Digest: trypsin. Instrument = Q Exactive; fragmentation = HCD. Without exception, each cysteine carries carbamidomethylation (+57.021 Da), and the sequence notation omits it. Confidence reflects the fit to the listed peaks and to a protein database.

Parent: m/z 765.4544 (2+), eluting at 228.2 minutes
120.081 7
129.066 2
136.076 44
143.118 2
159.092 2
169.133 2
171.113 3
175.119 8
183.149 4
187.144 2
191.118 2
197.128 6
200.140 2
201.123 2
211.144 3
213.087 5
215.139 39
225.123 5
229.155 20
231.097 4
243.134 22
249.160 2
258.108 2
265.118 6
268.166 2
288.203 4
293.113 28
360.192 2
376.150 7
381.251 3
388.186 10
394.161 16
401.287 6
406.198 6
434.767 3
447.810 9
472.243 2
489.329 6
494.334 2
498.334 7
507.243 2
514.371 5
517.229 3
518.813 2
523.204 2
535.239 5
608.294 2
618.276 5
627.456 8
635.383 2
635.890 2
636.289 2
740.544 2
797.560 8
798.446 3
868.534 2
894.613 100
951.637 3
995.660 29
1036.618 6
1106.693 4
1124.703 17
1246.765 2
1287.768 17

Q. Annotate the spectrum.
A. 175.119 = y1, 288.203 = y2, 401.287 = y3, 514.371 = y4, 627.456 = y5, 740.544 = y6, 797.560 = y7, 894.613 = y8, 447.810 = y8^2, 995.660 = y9, 498.334 = y9^2, 1124.703 = y10, 1287.768 = y11, 243.134 = b2, 406.198 = b3, 535.239 = b4, 636.289 = b5, 489.329 = y9-18^2, 1106.693 = y10-18, 635.383 = y11-18^2, 225.123 = b2-18, 388.186 = b3-18, 517.229 = b4-18, 618.276 = b5-18, 215.139 = a2, 507.243 = a4, 608.294 = a5, 143.118 = internal-GL-28, 171.113 = internal-GL, 213.087 = internal-ET-18, 231.097 = internal-ET, 265.118 = internal-YE-28, 268.166 = internal-PGL, 293.113 = internal-YE, 376.150 = internal-YET-18, 381.251 = internal-PGLL, 394.161 = internal-YET, 494.334 = internal-PGLLL, 136.076 = immonium Y, 635.890 = y11-18^2 iso1

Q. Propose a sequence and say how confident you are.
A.
- EIYETPGLLLLIR (confidence 99%)

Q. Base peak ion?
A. m/z 894.613 corresponds to y8, i.e. the last 8 residues (PGLLLLIR), charge 1+.